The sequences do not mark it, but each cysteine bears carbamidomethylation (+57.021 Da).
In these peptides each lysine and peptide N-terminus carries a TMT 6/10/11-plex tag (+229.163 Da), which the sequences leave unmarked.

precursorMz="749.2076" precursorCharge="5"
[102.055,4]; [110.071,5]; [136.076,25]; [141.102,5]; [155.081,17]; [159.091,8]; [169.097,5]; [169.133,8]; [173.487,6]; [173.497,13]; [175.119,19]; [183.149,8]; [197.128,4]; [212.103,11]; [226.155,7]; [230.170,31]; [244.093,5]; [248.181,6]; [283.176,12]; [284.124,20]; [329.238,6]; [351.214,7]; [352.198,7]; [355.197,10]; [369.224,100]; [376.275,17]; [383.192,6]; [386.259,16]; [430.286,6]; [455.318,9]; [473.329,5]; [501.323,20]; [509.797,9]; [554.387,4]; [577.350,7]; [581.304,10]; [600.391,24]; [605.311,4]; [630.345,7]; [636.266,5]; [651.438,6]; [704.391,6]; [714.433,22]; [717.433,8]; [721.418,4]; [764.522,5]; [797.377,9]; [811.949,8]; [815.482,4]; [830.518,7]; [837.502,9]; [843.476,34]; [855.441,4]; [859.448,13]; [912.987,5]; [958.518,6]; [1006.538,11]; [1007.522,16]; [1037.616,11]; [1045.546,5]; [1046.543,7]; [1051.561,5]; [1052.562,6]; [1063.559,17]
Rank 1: VTAVNEYGPGVPADVPKPVLASDPLSEPDPPR (prob. 90%)
Molecular formula: C163[13C]8H271N39[15N]2O52
Monoisotopic mass: 3741.0031 Da
Precursor error: -0.4 ppm
Explained intensity: 69%
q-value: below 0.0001
Order taken from the database: P9-D23, P24-L25, S26-E27, P28-D29
Explained peaks: {"369.224": "y3", "843.476": "b6", "230.170": "whole tag", "136.076": "immonium Y", "600.391": "b4", "714.433": "b5", "501.323": "b3", "284.124": "int(PAD)", "175.119": "y1", "1063.559": "b8", "155.081": "int(GP)", "1007.522": "y9", "212.103": "int(GPG)", "1006.538": "b7", "581.304": "y5", "455.318": "int(PK)", "797.377": "y7", "837.502": "int(PADVPK)", "169.133": "int(VP-CO)", "1046.543": "b8-NH3", "351.214": "y3-H2O", "352.198": "y3-NH3", "651.438": "int(VPKP)", "329.238": "b1", "383.192": "int(VPAD)", "430.286": "b2", "1045.546": "b8-H2O", "473.329": "a3", "244.093": "int(NE)", "764.522": "int(PKPVL)", "141.102": "int(PA-CO)", "169.097": "int(PA)", "197.128": "int(VP)", "102.055": "immonium E", "554.387": "int(VPK)", "815.482": "a6"}

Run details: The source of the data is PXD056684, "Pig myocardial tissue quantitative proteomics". The origin of the sample is Sus scrofa domesticus. Sample details: strain: Large White; material: myocardial tissue. The sample was digested using trypsin. The mass spectrometer used was Orbitrap Fusion, with HCD as the fragmentation method.